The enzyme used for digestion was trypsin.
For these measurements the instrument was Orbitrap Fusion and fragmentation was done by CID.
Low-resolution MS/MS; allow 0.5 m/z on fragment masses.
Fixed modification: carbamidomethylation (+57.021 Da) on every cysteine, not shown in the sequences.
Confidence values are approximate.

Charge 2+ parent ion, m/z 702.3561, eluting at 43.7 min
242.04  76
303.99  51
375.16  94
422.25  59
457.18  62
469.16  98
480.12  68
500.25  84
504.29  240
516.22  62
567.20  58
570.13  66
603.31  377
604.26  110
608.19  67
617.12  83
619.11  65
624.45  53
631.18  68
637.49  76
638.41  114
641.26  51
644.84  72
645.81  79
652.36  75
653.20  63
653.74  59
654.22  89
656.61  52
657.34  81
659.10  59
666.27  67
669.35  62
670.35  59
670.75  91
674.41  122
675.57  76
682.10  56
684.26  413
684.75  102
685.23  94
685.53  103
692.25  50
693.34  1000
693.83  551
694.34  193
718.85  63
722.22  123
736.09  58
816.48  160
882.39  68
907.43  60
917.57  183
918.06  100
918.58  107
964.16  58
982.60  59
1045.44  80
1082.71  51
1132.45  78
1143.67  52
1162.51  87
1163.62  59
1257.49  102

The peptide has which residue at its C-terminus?
It is arginine (R).

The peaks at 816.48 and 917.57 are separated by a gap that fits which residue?
The match is threonine (T): gap 101.09, residue mass 101.05.

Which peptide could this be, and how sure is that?
LGTSQTNVVEAER
Confidence: 0.99

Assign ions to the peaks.
693.34 [parent-H2O++]; 603.31 [y5]; 504.29 [y4]; 917.57 [y8]; 816.48 [y7]; 674.41 [a7]; 604.26 [y5 13C]; 469.16 [b5-H2O]; 375.16 [y3]; 1045.44 [y9]; 645.81 [y12++]; 1082.71 [b11-H2O]